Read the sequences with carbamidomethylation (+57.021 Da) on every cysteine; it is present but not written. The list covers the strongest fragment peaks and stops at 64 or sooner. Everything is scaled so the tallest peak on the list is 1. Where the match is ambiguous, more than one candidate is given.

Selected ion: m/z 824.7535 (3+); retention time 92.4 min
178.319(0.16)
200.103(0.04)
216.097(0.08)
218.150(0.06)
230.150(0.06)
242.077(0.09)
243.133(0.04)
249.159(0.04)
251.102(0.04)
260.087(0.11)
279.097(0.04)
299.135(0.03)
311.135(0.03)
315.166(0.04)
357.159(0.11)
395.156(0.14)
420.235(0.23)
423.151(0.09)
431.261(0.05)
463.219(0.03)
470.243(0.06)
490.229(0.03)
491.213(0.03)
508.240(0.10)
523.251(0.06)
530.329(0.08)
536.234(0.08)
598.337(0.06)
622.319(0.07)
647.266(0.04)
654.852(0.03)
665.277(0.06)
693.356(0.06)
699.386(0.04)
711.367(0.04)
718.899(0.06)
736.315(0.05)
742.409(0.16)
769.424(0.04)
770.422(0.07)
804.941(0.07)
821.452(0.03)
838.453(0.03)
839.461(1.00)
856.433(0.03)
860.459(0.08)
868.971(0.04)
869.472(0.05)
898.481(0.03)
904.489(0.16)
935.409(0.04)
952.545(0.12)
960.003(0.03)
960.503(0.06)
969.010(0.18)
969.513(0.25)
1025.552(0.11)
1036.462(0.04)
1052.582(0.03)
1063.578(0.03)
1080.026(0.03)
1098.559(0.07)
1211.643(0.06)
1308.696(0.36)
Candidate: GSDYLEAQATKPMQLPPDVNVAK
Conf.: 99%
PTMs: none | Theoretical neutral mass: 2471.2366 Da | Error: +0.8 ppm | Intensity explained: 83% | Bonds covered: 16 of 22 | Residues the ladder does not order: G1-D3, M13-Q14, P17-D18, N20-V21, A22-K23
Explained peaks: int AQ 200.10, y2 218.15, int TK 230.15, b3-H2O 242.08, int LE 243.13, int DY-CO 251.10, b3 260.09, int DY 279.10, int PMQ 357.16, a4 395.16, y8^2+ 420.24, b4 423.15, y4 431.26, int PMQL 470.24, a5 508.24, int PPDVN 523.25, y5 530.33, b5 536.23, int PPDVNV 622.32, b6-H2O 647.27, y12^2+ 654.85, b6 665.28, y13^2+ 718.90, b7 736.32, y7 742.41, y14^2+ 769.42, y15^2+ 804.94, y8-H2O 821.45, y8 839.46, y16-NH3^2+ 860.46, y16^2+ 868.97, y16^2+ isotope 869.47, y17^2+ 904.49, b9 935.41, y9 952.55, y18-H2O^2+ 960.00, y18-NH3^2+ 960.50, y18^2+ 969.01, y18^2+ isotope 969.51, y19^2+ 1025.55, b10 1036.46, y10-NH3 1063.58, y11 1211.64, y12 1308.70

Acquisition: Experimental condition: organism: Homo sapiens; method: Orbitrap Fusion Lumos, trypsin digest, EThcD. The peptides result from digestion with trypsin. These are HCD spectra.